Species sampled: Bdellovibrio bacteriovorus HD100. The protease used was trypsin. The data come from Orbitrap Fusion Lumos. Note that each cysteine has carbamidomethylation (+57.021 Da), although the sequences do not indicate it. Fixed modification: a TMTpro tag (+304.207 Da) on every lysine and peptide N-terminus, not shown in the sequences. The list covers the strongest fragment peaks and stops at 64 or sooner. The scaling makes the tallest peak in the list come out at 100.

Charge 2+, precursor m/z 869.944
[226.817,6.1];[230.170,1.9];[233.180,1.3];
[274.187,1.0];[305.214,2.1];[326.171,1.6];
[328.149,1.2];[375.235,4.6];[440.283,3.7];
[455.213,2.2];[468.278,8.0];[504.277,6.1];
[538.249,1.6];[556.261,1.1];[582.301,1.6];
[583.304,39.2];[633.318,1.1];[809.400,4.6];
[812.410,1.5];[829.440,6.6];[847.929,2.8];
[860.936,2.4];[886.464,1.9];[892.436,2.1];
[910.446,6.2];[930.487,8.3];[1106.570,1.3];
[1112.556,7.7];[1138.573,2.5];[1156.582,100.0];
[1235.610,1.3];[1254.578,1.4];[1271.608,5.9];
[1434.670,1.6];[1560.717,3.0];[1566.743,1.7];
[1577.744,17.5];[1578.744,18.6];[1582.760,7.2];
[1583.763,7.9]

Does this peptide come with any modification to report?
Modifications to report: none.

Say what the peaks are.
[(274.187, "y2 +VR"), (375.235, "y3 +T"), (504.277, "y4 +E"), (633.318, "y5 +E"), (829.440, "y7 +PV"), (930.487, "y8 +T"), (1156.582, "y10 +PE"), (1271.608, "y11 +D"), (468.278, "b1 +Y"), (583.304, "b2 +D"), (809.400, "b4 +PE"), (910.446, "b5 +T"), (1106.570, "b7 +PV"), (1235.610, "b8 +E"), (812.410, "y7-17"), (1138.573, "y10-18"), (1254.578, "y11-17"), (892.436, "b5-18"), (440.283, "a1"), (860.936, "p-18(2+)"), (326.171, "int. PVE"), (328.149, "int. PET"), (455.213, "int. PVEE"), (556.261, "int. PVEET"), (305.214, "intact tag")]

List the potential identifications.
YDPETPVEETVR
Assignment confidence: very high

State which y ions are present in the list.
y2, y3, y4, y5, y7, y8, y10 and y11.